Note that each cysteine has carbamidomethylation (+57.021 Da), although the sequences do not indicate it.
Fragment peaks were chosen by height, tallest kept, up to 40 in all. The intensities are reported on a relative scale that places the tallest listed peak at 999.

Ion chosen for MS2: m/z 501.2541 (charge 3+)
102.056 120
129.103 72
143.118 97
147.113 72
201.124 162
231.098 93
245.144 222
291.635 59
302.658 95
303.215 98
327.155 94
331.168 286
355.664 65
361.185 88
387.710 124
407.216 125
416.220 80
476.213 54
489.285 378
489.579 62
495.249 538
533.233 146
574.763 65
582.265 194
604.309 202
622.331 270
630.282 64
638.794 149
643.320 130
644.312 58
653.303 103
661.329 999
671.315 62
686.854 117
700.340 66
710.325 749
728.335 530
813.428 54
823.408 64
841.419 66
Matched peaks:
147.113: y1 +K
303.215: y2 +R
489.285: y4 +GE
245.144: y4++
604.309: y5 +D
302.658: y5++
661.329: y6 +G
331.168: y6++
387.710: y7++ +L
416.220: y8++ +G
622.331: y13++
686.854: y14++ +E
671.315: b7
728.335: b8 +G
841.419: b9 +L
129.103: y1-H2O
643.320: y6-H2O
813.428: y8-H2O
407.216: y8-H2O++
582.265: b6-H2O
291.635: b6-H2O++
653.303: b7-H2O
327.155: b7-H2O++
710.325: b8-H2O
355.664: b8-H2O++
823.408: b9-H2O
102.056: a1
231.098: a2
700.340: a8
495.249: precursor-H2O+++
Suggested sequence: EEGRAGAGLGDGERK, 99%
Modifications: none | Chemical formula: C59H100N22O24 | Monoisotopic mass: 1500.7281 Da | Explained intensity: 87% | Bond coverage: 9 of 14 | Protein match: Serrate RNA effector molecule homolog (SRRT, Q9BXP5) | Protein's organism: Homo sapiens | Measured neutral mass: 1500.740 Da | Order not fixed by the main ion series: G3-A7, G12-E13

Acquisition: Sample source (organism): Homo sapiens. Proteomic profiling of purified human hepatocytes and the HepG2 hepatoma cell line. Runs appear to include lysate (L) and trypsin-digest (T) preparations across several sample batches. Enzymatic digestion was performed using trypsin. Dissociation method: HCD.